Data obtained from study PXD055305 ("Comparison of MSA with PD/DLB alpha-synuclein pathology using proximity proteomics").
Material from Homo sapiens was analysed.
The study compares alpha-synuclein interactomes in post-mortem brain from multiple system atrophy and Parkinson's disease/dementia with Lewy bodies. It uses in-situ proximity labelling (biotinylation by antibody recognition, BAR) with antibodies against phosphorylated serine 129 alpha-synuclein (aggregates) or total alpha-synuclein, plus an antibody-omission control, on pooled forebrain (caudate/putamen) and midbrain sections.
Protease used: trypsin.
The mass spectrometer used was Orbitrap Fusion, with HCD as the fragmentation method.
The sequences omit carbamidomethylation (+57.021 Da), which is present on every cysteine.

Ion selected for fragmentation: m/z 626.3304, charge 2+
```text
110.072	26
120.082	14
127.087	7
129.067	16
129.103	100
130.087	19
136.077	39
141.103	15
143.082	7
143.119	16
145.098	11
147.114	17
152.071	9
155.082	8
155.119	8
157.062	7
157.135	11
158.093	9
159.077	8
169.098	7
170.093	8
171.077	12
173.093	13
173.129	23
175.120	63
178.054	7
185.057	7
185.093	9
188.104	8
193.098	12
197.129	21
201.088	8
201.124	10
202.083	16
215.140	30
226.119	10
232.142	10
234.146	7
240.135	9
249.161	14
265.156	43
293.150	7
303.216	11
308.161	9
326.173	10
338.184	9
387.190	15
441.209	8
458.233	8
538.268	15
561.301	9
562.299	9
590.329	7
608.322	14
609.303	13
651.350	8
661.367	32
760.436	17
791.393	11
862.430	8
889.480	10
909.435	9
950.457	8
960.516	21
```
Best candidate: unknown
Precursor neutral mass: 1250.646 Da